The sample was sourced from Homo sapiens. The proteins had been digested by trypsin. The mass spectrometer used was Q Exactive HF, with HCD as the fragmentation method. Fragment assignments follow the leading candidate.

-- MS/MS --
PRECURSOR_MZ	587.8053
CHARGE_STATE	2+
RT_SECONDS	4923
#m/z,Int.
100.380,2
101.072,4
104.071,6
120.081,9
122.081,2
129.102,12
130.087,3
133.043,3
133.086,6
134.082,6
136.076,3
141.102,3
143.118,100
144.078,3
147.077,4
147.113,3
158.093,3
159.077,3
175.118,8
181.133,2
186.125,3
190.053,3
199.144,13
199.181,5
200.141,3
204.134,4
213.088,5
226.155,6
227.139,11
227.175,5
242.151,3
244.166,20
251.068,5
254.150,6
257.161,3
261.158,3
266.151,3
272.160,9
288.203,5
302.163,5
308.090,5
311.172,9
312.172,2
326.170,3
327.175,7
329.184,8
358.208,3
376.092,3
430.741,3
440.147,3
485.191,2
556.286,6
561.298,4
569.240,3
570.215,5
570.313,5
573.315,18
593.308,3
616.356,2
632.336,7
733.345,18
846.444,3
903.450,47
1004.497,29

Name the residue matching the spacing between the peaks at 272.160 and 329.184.
Subtraction gives 57.024, which matches the residue mass of glycine (G) (57.021).

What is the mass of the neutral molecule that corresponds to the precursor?
1173.596 Da, from (m/z − 1.00728) × 2.

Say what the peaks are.
ion	m/z
y1 +R	175.118
y5	573.315
y6 +C[+57.0215]	733.345
y7 +L	846.444
y9 +TG	1004.497
b2 +[+57.0215]-IT	272.160
b3 +G	329.184
b8	903.450
y1-NH3	158.093
y3-NH3	312.172
y5-NH3	556.286
b2-H2O	254.150
b3-H2O	311.172
a1	143.118
a2	244.166
internal TG	159.077
imm. F	120.081
imm. C(cam)	133.043

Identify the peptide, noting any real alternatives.
[+57.0215]-ITGLC[+57.0215]PFGPR
Probability correct: 0.85
Lower-ranked matches: none

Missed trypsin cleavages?
No.

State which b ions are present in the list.
b2, b3 and b8.

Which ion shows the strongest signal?
The ion observed at m/z 143.118 is a1. It represents the first residue (I), charge 1+, minus CO.

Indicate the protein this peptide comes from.
E3 ubiquitin-protein ligase TRIM56 (TRIM56, Q9BRZ2), residues 510 to 519.